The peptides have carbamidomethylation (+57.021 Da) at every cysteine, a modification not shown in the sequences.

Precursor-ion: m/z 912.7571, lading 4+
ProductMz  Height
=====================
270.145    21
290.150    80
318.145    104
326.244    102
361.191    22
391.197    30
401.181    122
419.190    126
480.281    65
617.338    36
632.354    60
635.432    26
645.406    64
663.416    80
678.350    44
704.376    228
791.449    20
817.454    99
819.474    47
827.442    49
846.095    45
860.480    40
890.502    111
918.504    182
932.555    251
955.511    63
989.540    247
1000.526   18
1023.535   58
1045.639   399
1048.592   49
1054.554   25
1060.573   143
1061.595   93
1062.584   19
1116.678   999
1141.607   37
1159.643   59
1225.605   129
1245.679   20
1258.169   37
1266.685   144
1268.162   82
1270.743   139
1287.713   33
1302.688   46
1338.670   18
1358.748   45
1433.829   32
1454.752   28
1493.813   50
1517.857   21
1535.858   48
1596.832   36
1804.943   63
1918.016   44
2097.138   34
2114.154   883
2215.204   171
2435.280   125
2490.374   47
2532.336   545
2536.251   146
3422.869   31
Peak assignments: y4+ 480.281, y5+ +H 617.338, y6+ +S 704.376, y7+ +I 817.454, y8+ +T 918.504, y9+ +A 989.540, y10+ +A 1060.573, y11+ +V 1159.643, y12+ +Q 1287.713, y13+ +A 1358.748, y15+ +HT 1596.832, y17+ +HA 1804.943, y18+ +L 1918.016, y20+ +PV 2114.154, y21+ +T 2215.204, y23+ +GY 2435.280, y24+ +P 2532.336, y24++ 1266.685, b3+ +IIV 326.244, b6+ +ISH 663.416, b9+ +PTA 932.555, b10+ +I 1045.639, b11+ +A 1116.678, b13+ +PG 1270.743, b14+ +Y 1433.829, y19-NH3++ 1000.526, y20-NH3+ 2097.138, y24-NH3++ 1258.169, b6-H2O+ 645.406, int PTA 270.145, int PGY 318.145, int PGYT 419.190
Call: IIVISHPTAIAPGYTPVLHAHTAQVAATISHFVSK (99%)
PTMs: none | Molecular formula: C169H267N45O45 | Calculated mass: 3646.9988 Da | Error: +0.1 ppm | Intensity explained: 77% | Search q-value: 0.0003 | Protein: Elongation factor 1-alpha (ef1a, A0A060HQ54) | Taxon: Nitrososphaera viennensis

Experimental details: Biological source: Nitrososphaera viennensis EN76. The protein sample was treated with trypsin for digestion. Measurements were performed with Q Exactive Plus as the instrument. Note that fragments of known charge are reported as if singly charged.